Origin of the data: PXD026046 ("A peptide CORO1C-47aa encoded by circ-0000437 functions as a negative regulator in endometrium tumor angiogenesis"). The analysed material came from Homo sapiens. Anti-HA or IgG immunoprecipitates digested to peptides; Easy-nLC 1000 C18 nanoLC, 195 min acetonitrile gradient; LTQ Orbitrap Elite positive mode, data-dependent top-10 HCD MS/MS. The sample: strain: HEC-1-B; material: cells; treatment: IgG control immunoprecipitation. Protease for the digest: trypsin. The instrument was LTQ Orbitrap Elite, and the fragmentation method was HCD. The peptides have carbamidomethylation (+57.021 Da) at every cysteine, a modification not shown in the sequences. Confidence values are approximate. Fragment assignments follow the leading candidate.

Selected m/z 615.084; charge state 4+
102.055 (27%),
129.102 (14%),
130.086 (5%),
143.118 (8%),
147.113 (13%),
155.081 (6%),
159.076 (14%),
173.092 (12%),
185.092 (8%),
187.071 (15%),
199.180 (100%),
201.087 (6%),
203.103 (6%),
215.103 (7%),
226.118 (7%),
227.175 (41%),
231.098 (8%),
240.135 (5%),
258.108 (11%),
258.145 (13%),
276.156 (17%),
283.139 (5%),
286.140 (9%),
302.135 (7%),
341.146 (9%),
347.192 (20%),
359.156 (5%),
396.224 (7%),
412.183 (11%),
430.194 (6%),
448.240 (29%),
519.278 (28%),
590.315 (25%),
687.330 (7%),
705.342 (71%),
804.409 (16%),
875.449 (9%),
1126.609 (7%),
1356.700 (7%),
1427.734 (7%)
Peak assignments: imm E 102.06, y1-18 129.10, y1-17 130.09, y1 147.11, int AT-18 155.08, int GE-28 159.08, int AT 173.09, int TT-18 185.09, int GE 187.07, a2 199.18, int EA 201.09, int TT 203.10, int VD 215.10, b2 227.18, int ET 231.10, int DAA 258.11, y2-18 258.15, y2 276.16, int N[Ammonia-loss]GK 283.14, int AVD 286.14, int TEA 302.14, y3 347.19, int DAAT 359.16, int LN[Ammonia-loss]GK 396.22, y4 448.24, y5 519.28, y6 590.32, y7-18 687.33, y7 705.34, y8 804.41, y9 875.45
Proposed sequence: LILN[Ammonia-loss]GKTLKGETTTEAVDAATAEK 0.30; none of these 0.70